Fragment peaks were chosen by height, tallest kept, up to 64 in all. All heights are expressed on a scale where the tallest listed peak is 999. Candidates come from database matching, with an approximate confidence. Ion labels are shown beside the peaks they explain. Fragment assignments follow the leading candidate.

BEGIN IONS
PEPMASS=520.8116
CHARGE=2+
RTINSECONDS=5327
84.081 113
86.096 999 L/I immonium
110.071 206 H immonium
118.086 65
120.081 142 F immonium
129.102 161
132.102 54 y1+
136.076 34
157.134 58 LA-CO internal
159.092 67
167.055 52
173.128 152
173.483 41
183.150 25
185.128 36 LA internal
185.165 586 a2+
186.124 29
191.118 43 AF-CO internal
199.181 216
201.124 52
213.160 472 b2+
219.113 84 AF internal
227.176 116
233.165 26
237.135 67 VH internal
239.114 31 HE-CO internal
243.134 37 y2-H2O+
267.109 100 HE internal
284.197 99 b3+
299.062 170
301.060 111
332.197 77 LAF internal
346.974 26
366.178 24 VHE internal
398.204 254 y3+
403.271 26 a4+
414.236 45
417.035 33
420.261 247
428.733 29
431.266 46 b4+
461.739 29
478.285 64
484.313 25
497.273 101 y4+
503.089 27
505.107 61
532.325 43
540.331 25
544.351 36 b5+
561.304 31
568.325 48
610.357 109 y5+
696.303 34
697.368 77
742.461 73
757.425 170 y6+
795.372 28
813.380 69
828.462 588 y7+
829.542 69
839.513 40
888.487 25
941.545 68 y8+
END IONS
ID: VLAFLVHEL (confidence 0.99)
PTMs: none; Elemental formula: C51H81N11O12; Calculated monoisotopic mass: 1039.6066 Da; Precursor error: +1.9 ppm; Backbone bonds with an ion: 7 of 8; From protein: Bromodomain adjacent to zinc finger domain protein 2A (BAZ2A, Q9UIF9); Residues: 974-982

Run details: The origin of the sample is Homo sapiens. The sample: run type: fraction series; strain: SK-N-MC expressing HLA-A*02:01; material: cells; health: Ewing sarcoma; treatment: interferon gamma; dose: 100 IU/mL; time: 24 h; extract: HLA class I peptides (bb7.2 immunoprecipitation); fraction: 8. The samples were not digested with a protease. Peptides were fragmented with HCD and the spectra were recorded on Orbitrap Fusion.